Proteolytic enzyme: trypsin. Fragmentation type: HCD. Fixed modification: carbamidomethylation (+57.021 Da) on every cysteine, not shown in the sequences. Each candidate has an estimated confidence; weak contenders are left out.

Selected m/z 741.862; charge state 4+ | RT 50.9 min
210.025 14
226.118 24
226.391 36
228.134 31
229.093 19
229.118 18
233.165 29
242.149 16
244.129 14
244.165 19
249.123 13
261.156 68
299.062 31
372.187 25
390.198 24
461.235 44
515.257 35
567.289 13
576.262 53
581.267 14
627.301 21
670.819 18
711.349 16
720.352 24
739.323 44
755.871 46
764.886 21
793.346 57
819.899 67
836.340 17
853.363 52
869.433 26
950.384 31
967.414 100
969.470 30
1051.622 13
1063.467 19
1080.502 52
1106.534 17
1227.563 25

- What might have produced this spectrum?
    RTQEPTQQHFSVAQVFLNNYDAENK [high]

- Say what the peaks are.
  261.156 -> y2, 390.198 -> y3, 461.235 -> y4, 576.262 -> y5, 739.323 -> y6, 853.363 -> y7, 967.414 -> y8, 1080.502 -> y9, 1227.563 -> y10, 515.257 -> b4, 969.470 -> b8, 1106.534 -> b9, 627.301 -> b10^2, 670.819 -> b11^2, 720.352 -> b12^2, 755.871 -> b13^2, 819.899 -> b14^2, 869.433 -> b15^2, 244.129 -> y2-NH3, 372.187 -> y3-H2O, 836.340 -> y7-NH3, 950.384 -> y8-NH3, 1063.467 -> y9-NH3, 249.123 -> b4-H2O^2, 711.349 -> b12-H2O^2, 228.134 -> int. QV, 229.093 -> int. NN

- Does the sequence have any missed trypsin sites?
  The count is 1, after R1.